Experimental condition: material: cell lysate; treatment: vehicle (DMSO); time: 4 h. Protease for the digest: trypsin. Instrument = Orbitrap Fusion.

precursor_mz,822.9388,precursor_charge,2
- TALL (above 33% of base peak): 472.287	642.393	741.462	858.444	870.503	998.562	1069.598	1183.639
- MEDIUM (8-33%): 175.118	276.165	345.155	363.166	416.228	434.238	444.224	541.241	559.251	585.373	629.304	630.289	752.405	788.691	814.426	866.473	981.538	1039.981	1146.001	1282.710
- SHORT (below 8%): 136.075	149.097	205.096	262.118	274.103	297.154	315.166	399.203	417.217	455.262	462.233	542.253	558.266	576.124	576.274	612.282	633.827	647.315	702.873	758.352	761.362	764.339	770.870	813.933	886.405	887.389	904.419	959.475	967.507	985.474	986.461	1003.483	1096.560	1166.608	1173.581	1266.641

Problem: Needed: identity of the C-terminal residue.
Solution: R, arginine.

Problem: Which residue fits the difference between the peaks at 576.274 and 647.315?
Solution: The two peaks differ by 71.041; this matches alanine (A), residue mass 71.037.

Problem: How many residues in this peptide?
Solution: 16 residues.

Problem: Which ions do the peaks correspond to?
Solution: 175.12 (y1 +R) | 276.17 (y2 +T) | 472.29 (y4 +PV) | 585.37 (y5 +L) | 642.39 (y6 +G) | 741.46 (y7 +V) | 870.50 (y8 +E) | 998.56 (y9 +Q) | 1069.60 (y10 +A) | 1183.64 (y11 +N) | 1282.71 (y12 +V) | 205.10 (b2 +FG) | 262.12 (b3 +G) | 363.17 (b4 +T) | 462.23 (b5 +V) | 576.27 (b6 +N) | 647.32 (b7 +A) | 904.42 (b9 +QE) | 1003.48 (b10 +V) | 1173.58 (b12 +GL) | 455.26 (y4-NH3) | 981.54 (y9-NH3) | 1166.61 (y11-NH3) | 345.16 (b4-H2O) | 444.22 (b5-H2O) | 558.27 (b6-H2O) | 559.25 (b6-NH3) | 629.30 (b7-H2O) | 630.29 (b7-NH3) | 758.35 (b8-NH3) | 886.41 (b9-H2O) | 887.39 (b9-NH3) | 985.47 (b10-H2O) | 986.46 (b10-NH3) | 434.24 (a5) | 813.93 (precursor-H2O^2+) | 814.43 (precursor-NH3^2+) | 297.15 (int. TVN-H2O) | 315.17 (int. TVN)

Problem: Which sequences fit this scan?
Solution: FGGTVNAQEVGLPVTR (prob. 99%)